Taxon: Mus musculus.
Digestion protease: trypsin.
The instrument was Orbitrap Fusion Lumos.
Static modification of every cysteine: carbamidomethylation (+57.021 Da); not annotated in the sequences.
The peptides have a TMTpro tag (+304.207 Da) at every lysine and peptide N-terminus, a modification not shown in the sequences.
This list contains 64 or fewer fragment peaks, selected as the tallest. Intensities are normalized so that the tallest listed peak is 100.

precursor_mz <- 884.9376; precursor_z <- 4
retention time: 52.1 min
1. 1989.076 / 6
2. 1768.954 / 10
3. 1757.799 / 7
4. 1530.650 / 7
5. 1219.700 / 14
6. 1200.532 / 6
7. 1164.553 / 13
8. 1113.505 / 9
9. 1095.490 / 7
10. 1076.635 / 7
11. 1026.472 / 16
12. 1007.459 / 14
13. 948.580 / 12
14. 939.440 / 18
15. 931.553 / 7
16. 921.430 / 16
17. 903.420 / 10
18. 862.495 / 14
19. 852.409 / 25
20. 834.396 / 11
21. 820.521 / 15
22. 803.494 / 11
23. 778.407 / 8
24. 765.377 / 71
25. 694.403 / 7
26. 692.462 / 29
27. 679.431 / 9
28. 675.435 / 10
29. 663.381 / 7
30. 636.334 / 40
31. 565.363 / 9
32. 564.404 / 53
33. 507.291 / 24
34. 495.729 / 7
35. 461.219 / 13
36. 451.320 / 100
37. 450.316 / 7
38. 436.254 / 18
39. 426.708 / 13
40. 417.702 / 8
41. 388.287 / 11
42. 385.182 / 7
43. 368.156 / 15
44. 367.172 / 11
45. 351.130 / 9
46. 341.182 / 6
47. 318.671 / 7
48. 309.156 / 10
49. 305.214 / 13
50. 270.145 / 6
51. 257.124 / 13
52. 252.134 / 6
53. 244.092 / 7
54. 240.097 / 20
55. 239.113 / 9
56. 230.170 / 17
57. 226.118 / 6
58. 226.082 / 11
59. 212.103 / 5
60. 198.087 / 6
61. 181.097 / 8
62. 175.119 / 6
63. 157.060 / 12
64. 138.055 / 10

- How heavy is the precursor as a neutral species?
  The expression (m/z − 1.00728) × 4 evaluates to 3535.721 Da.

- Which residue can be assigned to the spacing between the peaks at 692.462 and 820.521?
  Taking the difference yields 128.059, in agreement with glutamine (Q), residue mass 128.059.

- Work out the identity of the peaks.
  y1 451.320
y2 564.404
y3 692.462
y4 820.521
y5 948.580
y6 1076.635
y15 1989.076
b1 436.254
b2 507.291
b3 636.334
b4 765.377
b5 852.409
b6 939.440
b7 1026.472
b8 1113.505
b9 1200.532
y3-NH3 675.435
y4-NH3 803.494
y5-NH3 931.553
b5-H2O 834.396
b6-H2O 921.430
b8-H2O 1095.490
b13-H2O 1530.650
internal PTA-H2O 252.134
internal QQ 257.124
internal PTA 270.145
internal PTAA 341.182
internal QQQ 385.182
intact tag 305.214

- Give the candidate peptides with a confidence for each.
  MAEESSSSSSSSSPTAATSQQQQQQQLK (confidence 99%)

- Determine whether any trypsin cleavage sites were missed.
  None were missed.

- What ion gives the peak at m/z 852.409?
  mz=852.409; ion=b5; description=the first 5 residues (MAEES), charge 1+

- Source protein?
  Cullin-4B (Cul4b, A2A432), residues 188 to 215.

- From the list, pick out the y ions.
  y1, y2, y3, y4, y5, y6 and y15.